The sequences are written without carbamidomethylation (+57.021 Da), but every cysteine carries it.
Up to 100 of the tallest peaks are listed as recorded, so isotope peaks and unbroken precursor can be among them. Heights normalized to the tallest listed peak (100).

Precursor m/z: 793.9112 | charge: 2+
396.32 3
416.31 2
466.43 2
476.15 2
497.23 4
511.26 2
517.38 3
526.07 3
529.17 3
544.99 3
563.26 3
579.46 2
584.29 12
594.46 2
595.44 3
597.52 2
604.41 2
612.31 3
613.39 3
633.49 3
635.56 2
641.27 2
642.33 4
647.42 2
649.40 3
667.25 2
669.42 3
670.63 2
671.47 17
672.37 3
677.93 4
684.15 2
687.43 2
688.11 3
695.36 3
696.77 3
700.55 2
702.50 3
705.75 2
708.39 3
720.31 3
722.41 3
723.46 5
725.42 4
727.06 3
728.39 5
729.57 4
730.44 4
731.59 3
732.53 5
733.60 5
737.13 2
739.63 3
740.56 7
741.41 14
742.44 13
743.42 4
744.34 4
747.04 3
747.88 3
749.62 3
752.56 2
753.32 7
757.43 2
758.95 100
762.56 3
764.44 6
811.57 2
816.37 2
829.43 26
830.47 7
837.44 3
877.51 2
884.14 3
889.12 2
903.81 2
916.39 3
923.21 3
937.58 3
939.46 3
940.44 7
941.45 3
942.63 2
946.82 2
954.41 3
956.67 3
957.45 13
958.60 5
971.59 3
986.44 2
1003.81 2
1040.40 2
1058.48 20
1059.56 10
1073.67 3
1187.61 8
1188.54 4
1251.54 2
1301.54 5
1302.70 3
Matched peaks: 497.23 y4, 584.29 y5, 671.47 y6, 829.43 y8, 957.45 y9, 1058.48 y10, 1187.61 y11, 1301.54 y12, 529.17 b5, 916.39 b9, 939.46 y9-H2O, 940.44 y9-NH3, 511.26 b5-H2O, 612.31 b6-H2O, 741.41 b7-NH3, 986.44 b10-NH3, 672.37 y6 isotope, 830.47 y8 isotope, 941.45 y9-NH3 isotope, 958.60 y9 isotope, 1059.56 y10 isotope, 1188.54 y11 isotope, 1302.70 y12 isotope
Proposed sequence: LTANETQSASSTLQK[+8.0142]
Match confidence: 99%
Mods: a heavy SILAC label on K15
Elemental formula: C58[13C]6H111N17[15N]2O27
Calculated monoisotopic mass: 1585.8039 Da
Precursor mass error: +2.5 ppm
Backbone bonds with an ion: 8 of 14
Source protein: Isoform 6 of Mitogen-activated protein kinase kinase kinase kinase 4 (MAP4K4, O95819-6)
Location: 869-883
Taxon: Homo sapiens

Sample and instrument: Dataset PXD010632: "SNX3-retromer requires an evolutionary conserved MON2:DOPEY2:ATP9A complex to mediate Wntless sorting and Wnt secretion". This sample is of Homo sapiens origin. Sample details: strain: RPE-1; material: cell lysate; extract: GFP nanotrap immunoprecipitation; silac channels: GFP (light), GFP-SNX3 (medium), GFP-SNX12 (heavy). Digestion: trypsin. The instrument in this experiment was LTQ Orbitrap Velos; ions were fragmented by CID. Expect fragment mass errors of up to 0.5 m/z.